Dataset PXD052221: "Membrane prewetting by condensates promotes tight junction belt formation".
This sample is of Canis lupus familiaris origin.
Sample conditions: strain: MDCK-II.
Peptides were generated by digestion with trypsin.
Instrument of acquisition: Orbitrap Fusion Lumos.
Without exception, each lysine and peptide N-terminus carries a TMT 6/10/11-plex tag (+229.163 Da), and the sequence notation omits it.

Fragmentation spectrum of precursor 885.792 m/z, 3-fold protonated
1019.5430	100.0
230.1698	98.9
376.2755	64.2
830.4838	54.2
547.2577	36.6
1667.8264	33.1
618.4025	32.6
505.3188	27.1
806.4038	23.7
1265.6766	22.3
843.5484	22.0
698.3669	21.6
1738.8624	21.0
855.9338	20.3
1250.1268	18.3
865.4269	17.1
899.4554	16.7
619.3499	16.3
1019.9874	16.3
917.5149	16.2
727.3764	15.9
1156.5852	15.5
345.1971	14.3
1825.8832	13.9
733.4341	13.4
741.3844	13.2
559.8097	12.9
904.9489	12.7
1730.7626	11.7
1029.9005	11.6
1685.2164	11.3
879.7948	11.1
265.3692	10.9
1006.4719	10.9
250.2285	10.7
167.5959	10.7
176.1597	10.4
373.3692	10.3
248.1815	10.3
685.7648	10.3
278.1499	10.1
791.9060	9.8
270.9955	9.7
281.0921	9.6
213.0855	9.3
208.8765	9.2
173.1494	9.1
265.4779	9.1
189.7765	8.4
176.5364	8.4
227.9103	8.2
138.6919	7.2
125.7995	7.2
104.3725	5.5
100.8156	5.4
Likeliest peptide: DSDKDVFESEGASPDLEK
Probability: 99%
Other contenders: -
Molecular formula: C106[13C]12H186N23[15N]3O42; Backbone bonds with an ion: 13 of 17
Interpreted peaks:
1019.5430	100.0 "b5"
230.1698	98.9 "cleaved tag"
376.2755	64.2 "y1"
830.4838	54.2 "y5"
547.2577	36.6 "b3"
1667.8264	33.1 "b11"
618.4025	32.6 "y3"
505.3188	27.1 "y2"
806.4038	23.7 "unknown"
1265.6766	22.3 "b7"
843.5484	22.0 "unknown"
698.3669	21.6 "unknown"
1738.8624	21.0 "b12"
855.9338	20.3 "unknown"
1250.1268	18.3 "unknown"
865.4269	17.1 "unknown"
899.4554	16.7 "unknown"
619.3499	16.3 "unknown"
1019.9874	16.3 "unknown"
917.5149	16.2 "y6"
727.3764	15.9 "unknown"
1156.5852	15.5 "unknown"
345.1971	14.3 "b1"
1825.8832	13.9 "b13"
733.4341	13.4 "y4"
741.3844	13.2 "b9++"
559.8097	12.9 "b6++"
904.9489	12.7 "unknown"
1730.7626	11.7 "unknown"
1029.9005	11.6 "unknown"
1685.2164	11.3 "unknown"
879.7948	11.1 "precursor-H2O+++"
265.3692	10.9 "unknown"
1006.4719	10.9 "unknown"
250.2285	10.7 "unknown"
167.5959	10.7 "unknown"
176.1597	10.4 "unknown"
373.3692	10.3 "unknown"
248.1815	10.3 "unknown"
685.7648	10.3 "unknown"
278.1499	10.1 "unknown"
791.9060	9.8 "unknown"
270.9955	9.7 "unknown"
281.0921	9.6 "unknown"
213.0855	9.3 "int(PD)"
208.8765	9.2 "unknown"
173.1494	9.1 "unknown"
265.4779	9.1 "unknown"
189.7765	8.4 "unknown"
176.5364	8.4 "unknown"
227.9103	8.2 "unknown"
138.6919	7.2 "unknown"
125.7995	7.2 "unknown"
104.3725	5.5 "unknown"
100.8156	5.4 "unknown"